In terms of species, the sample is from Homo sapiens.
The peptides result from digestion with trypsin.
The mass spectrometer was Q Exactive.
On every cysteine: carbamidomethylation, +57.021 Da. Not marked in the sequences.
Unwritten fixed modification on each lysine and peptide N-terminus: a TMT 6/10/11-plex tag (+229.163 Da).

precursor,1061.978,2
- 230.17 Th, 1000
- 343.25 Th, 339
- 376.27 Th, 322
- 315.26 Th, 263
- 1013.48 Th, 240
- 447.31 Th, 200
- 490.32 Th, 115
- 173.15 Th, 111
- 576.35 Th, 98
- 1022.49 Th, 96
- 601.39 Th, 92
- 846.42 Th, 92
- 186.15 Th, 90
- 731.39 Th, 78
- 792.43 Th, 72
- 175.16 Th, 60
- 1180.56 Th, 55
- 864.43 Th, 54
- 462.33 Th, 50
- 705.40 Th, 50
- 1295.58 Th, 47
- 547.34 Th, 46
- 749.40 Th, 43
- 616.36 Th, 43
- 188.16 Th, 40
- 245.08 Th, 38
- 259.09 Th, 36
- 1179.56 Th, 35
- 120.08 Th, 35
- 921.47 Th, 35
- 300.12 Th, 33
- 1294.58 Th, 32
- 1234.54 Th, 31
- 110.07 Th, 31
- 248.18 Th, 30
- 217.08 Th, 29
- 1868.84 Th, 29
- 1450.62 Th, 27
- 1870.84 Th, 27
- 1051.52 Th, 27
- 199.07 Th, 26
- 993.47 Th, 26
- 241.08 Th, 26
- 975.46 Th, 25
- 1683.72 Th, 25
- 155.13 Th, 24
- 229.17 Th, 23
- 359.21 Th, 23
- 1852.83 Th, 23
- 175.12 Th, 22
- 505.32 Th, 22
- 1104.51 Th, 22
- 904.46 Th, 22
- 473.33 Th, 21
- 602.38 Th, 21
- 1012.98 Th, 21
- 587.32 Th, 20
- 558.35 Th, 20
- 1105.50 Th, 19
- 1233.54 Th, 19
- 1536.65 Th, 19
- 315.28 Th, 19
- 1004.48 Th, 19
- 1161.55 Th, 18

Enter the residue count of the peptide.
The peptide is 14 residues long.

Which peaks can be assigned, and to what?
376.27 is y1 +K, 447.31 is y2 +A, 576.35 is y3 +E, 705.40 is y4 +E, 792.43 is y5 +S, 921.47 is y6 +E, 1179.56 is y8 +EE, 1294.58 is y9 +D, 343.25 is b1 +L, 490.32 is b2 +F, 547.34 is b3 +G, 558.35 is y3-H2O, 1161.55 is y8-H2O, 616.36 is b4-H3PO4, 731.39 is b5-H3PO4, 846.42 is b6-H3PO4, 975.46 is b7-H3PO4, 1233.54 is b9-H3PO4, 315.26 is a1, 462.33 is a2, 1012.98 is prec-H3PO4^2+, 199.07 is ES-H2O internal, 217.08 is ES internal, 241.08 is EE-H2O internal, 245.08 is DE internal, 259.09 is EE internal, 120.08 is Imm-F, 230.17 is tag ion, 1295.58 is y9 13C

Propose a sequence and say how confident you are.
{"LFGS(+79.97)DDEEESEEAK": "99%"}

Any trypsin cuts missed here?
No, none.

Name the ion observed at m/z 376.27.
The ion observed at m/z 376.27 is y1. It represents the last residue (K), charge 1+.

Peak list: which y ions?
y1, y2, y3, y4, y5, y6, y8 and y9.

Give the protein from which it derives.
Elongation factor 1-beta (EEF1B2, P24534), residues 103 to 116.